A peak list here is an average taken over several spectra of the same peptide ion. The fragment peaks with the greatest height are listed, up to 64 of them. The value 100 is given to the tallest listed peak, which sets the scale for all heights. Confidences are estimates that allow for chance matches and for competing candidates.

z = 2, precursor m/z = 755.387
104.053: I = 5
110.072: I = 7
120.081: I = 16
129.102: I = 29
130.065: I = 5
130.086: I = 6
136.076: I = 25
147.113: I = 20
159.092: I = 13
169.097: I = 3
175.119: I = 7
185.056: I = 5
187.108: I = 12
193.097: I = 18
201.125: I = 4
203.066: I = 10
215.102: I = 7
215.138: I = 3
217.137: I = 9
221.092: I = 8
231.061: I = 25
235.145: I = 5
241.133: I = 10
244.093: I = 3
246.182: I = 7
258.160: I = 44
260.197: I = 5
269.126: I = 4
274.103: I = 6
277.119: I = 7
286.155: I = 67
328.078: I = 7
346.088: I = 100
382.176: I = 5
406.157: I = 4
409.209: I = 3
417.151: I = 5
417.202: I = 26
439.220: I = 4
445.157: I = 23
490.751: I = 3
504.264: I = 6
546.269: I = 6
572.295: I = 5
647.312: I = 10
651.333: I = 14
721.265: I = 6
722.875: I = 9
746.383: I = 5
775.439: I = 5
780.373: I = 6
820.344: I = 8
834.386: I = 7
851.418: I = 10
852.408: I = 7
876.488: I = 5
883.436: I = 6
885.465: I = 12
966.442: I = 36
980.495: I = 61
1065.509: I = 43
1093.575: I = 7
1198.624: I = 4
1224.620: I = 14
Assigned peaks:
- immonium M, 104.053
- immonium H, 110.072
- immonium F, 120.081
- y1-H2O, 129.102
- y1-NH3, 130.086
- y1, 147.113
- immonium W, 159.092
- a2, 258.160
- b2, 286.155
- y3, 409.209
- y8^2, 490.751
- y4, 546.269
- internal PHVTH, 572.295
- y5, 647.312
- y6, 746.383
- y7, 883.436
- y8, 980.495
- y9, 1093.575
- y10, 1224.620
Peptide call: WVMIPHVTHFDK 99%
PTMs: none; Calculated monoisotopic mass: 1508.7598 Da; Matched intensity: 38%; Cleavages seen: 9 of 11; Organism: Escherichia coli; Order not fixed by the main ion series: W1-V2, F10-D11

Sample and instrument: The sample was sourced from Escherichia coli. Fragmentation = HCD.